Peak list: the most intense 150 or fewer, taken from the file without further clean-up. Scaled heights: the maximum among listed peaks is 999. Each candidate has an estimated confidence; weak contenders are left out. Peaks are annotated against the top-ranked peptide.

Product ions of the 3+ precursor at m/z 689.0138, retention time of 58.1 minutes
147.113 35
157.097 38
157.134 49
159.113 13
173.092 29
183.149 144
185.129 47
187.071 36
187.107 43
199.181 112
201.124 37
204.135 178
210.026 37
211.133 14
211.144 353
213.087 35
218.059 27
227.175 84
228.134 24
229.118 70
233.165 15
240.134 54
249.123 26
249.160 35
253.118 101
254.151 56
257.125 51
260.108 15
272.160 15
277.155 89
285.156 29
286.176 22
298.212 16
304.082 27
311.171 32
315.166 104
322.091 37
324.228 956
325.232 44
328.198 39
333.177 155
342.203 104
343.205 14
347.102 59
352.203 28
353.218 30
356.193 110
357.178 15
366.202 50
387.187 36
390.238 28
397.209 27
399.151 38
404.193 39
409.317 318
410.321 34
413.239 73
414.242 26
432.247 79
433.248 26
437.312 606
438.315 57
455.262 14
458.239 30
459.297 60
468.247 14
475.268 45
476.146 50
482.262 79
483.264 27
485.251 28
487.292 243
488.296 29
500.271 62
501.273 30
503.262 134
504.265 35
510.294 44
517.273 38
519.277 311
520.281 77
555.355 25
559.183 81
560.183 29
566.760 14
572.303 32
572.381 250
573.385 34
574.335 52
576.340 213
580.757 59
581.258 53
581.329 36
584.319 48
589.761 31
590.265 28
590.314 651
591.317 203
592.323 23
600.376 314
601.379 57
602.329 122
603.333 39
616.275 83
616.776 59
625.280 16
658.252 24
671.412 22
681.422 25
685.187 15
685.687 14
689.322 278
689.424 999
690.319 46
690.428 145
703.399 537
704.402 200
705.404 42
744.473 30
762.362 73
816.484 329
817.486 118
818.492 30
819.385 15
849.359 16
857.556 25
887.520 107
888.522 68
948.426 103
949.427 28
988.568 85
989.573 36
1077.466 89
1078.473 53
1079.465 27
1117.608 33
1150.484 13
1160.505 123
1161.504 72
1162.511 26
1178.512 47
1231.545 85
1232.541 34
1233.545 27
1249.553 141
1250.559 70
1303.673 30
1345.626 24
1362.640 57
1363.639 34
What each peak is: 147.11 (y1 +K), 204.14 (y2 +G), 333.18 (y3 +E), 432.25 (y4 +V), 519.28 (y5 +S), 590.31 (y6 +A), 703.40 (y7 +I), 352.20 (y7^2), 816.48 (y8 +L), 887.52 (y9 +A), 988.57 (y10 +T), 1117.61 (y11 +E), 1303.67 (y13 +GE), 157.10 (b2 +VG), 228.13 (b3 +A), 285.16 (b4 +G), 356.19 (b5 +A), 503.26 (b6 +F), 602.33 (b7 +V), 762.36 (b8 +C(cam)), 819.39 (b9 +G), 948.43 (b10 +E), 1077.47 (b11 +E), 1178.51 (b12 +T), 1249.55 (b13 +A), 1362.64 (b14 +L), 187.11 (y2-NH3), 315.17 (y3-H2O), 572.30 (y6-H2O), 485.25 (b6-H2O), 584.32 (b7-H2O), 1160.51 (b12-H2O), 1231.55 (b13-H2O), 328.20 (a5), 475.27 (a6), 574.34 (a7), 254.15 (internal IAS-H2O), 257.13 (internal GAGA), 272.16 (internal IAS), 286.18 (internal TAL), 298.21 (internal ALI), 347.10 (internal C(cam)GE), 387.19 (internal ASVE), 476.15 (internal C(cam)GEE), 433.25 (y4 M+1), 504.27 (b6 M+1), 520.28 (y5 M+1), 591.32 (y6 M+1), 592.32 (y6 M+2), 603.33 (b7 M+1), 704.40 (y7 M+1), 705.40 (y7 M+2), 817.49 (y8 M+1), 818.49 (y8 M+2), 888.52 (y9 M+1), 949.43 (b10 M+1), 989.57 (y10 M+1), 1078.47 (b11 M+1), 1161.50 (b12-H2O M+1), 1162.51 (b12-H2O M+2), 1232.54 (b13-H2O M+1), 1233.55 (b13-H2O M+2), 1250.56 (b13 M+1), 1363.64 (b14 M+1)
Match: VGAGAFVC(cam)GEETALIASVEGK 0.99
Modifications: carbamidomethylation on C8
Mass error: -0.1 ppm
Intensity explained: 42%
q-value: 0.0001
Stretches of unproven order: V1-G2

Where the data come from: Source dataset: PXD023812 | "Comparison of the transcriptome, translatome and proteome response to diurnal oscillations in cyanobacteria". Sampled organism(s): Synechocystis sp. PCC 6803 substr. GT-I. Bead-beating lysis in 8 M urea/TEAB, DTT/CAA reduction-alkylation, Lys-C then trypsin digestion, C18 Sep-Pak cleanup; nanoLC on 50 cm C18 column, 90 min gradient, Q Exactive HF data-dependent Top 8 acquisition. Experimental condition: strain: PCC 6803 substrain GT-I; material: cells; medium: BG-11; setting: turbidostat photobioreactor, artificial day-night light regime, 7% CO2. Digestion: trypsin. How were the spectra acquired? On Q Exactive HF, using HCD.